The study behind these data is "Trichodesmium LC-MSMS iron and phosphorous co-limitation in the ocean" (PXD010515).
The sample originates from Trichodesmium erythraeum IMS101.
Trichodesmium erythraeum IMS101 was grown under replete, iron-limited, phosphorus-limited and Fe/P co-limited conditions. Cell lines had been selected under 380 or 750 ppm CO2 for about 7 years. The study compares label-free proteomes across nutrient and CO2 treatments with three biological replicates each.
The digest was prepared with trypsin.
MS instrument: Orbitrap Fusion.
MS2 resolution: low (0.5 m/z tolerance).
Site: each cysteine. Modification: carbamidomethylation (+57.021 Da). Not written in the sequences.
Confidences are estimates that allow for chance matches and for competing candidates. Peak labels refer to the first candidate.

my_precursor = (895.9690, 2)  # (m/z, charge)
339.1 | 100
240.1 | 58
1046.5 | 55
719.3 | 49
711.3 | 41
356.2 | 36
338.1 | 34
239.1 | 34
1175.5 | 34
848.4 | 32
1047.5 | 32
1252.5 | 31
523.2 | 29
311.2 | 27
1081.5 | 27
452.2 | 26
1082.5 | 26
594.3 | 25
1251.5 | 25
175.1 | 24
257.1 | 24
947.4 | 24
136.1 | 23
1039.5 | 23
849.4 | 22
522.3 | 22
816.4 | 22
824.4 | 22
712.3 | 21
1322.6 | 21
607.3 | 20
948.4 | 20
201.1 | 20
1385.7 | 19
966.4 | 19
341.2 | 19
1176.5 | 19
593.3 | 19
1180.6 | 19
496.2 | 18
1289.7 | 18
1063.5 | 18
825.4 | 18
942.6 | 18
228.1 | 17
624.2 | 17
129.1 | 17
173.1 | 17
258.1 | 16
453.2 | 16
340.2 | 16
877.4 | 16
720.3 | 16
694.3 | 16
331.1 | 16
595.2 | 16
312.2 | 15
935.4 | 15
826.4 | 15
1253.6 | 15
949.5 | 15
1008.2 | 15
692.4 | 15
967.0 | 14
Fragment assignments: y(4) = 496.2, y(5) +Q = 624.2, y(6) +S = 711.3, y(7) +L = 824.4, y(9) +EQ = 1081.5, y(10) +V = 1180.6, y(11) +A = 1251.5, y(12) +A = 1322.6, b(2) +QQ = 257.1, b(3) +V = 356.2, y(1)-H2O = 129.1, y(2)-NH3 = 201.1, y(5)-NH3 = 607.3, y(6)-NH3 = 694.3, y(8)-NH3 = 935.4, b(2)-H2O = 239.1, b(2)-NH3 = 240.1, b(3)-H2O = 338.1, b(3)-NH3 = 339.1, b(4)-NH3 = 452.2, b(5)-H2O = 522.3, b(5)-NH3 = 523.2, b(6)-H2O = 593.3, b(6)-NH3 = 594.3, b(7)-H2O = 692.4, y(9)-H2O or b(10)-NH3 = 1063.5, imm. Y = 136.1, y(6) iso1 = 712.3
Top hit: QQVLAAVEQLSQDYAK
Estimated confidence: high
Mods: none | Monoisotopic mass: 1789.9210 Da | Mass error: +1.4 ppm | Matched intensity: 49% | Bond coverage: 10 of 15 | Source protein: Glycoside hydrolase, family 57 (Tery_2345, Q112K9) | Residues: 351-366